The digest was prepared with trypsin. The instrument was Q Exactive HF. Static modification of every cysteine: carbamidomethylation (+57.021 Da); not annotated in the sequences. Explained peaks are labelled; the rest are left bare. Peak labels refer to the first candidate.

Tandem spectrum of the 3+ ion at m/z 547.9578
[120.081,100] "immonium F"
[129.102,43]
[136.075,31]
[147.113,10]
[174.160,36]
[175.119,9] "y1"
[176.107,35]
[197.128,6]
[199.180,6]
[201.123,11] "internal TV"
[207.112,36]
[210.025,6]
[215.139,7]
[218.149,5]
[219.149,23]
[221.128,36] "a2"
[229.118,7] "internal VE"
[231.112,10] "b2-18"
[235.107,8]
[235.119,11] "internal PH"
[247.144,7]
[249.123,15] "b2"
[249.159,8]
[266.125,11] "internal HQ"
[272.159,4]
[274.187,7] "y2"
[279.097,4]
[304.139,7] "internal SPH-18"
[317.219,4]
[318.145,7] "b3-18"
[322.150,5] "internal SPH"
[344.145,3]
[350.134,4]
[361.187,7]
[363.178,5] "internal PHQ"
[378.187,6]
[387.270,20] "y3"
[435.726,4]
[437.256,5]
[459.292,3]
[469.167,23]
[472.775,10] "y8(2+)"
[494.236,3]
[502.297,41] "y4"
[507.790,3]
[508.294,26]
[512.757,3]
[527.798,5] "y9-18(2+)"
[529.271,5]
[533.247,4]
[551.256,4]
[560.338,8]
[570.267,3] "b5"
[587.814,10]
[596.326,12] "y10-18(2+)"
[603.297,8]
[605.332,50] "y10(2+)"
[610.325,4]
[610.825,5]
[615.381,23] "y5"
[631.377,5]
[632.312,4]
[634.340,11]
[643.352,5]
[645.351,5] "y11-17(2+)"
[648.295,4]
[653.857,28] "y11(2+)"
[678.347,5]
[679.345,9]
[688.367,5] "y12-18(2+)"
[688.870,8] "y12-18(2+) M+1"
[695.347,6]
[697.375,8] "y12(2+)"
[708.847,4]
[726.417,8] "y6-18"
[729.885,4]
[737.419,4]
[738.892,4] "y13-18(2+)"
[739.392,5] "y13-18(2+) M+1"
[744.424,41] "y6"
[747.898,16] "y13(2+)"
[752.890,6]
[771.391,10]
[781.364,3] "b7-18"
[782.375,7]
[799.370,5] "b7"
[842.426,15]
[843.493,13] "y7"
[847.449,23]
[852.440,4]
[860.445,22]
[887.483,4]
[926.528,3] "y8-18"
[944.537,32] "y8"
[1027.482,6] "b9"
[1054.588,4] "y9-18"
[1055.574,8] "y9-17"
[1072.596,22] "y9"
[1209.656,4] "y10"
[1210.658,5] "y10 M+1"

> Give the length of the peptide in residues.
Residues: 14.

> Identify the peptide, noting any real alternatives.
- FTSPHQTVEIDIVR: 99%

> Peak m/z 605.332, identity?
m/z 605.332 corresponds to y10(2+), i.e. the last 10 residues (HQTVEIDIVR), charge 2+.